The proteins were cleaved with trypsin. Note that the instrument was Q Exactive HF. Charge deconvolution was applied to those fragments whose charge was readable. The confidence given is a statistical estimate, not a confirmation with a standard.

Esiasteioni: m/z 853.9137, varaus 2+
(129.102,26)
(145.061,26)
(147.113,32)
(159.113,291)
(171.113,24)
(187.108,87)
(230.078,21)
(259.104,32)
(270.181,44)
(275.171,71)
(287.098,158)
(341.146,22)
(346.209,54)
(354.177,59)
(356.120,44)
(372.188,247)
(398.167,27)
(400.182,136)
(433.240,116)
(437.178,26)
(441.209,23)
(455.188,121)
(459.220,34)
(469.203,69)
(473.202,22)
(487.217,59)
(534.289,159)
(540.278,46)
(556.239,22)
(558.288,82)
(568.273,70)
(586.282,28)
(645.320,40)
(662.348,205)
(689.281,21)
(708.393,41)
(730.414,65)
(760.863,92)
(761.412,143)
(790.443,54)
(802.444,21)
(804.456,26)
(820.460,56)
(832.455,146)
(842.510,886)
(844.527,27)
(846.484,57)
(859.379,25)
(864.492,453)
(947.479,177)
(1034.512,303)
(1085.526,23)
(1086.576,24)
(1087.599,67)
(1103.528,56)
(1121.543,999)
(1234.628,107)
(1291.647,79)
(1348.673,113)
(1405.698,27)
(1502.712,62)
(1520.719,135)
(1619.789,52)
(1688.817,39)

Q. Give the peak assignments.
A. {"1121.543": "y12", "1034.512": "y11", "159.113": "a2", "662.348": "y7", "947.479": "y10", "534.289": "y6", "287.098": "internal-N[+0.9840]GGG", "832.455": "y9", "761.412": "y8", "1520.719": "y17", "455.188": "b6-H2O", "433.240": "y5", "1348.673": "y15", "1234.628": "y13", "760.863": "y17(2+)", "187.108": "b2", "558.288": "a7", "1291.647": "y14", "275.171": "y3", "568.273": "b7-H2O", "1502.712": "y17-H2O", "1103.528": "y12-H2O", "346.209": "y4", "1619.789": "y18", "645.320": "y7-NH3", "147.113": "y1", "586.282": "b7", "398.167": "b5-H2O", "1405.698": "y16", "129.102": "y1-H2O", "171.113": "internal-GI", "341.146": "b4-H2O", "473.202": "b6", "230.078": "internal-N[+0.9840]GG"}

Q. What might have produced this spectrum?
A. SVN[+0.9840]GGGISSDAVQTSAGAK 0.99

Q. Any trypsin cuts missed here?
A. The peptide contains none.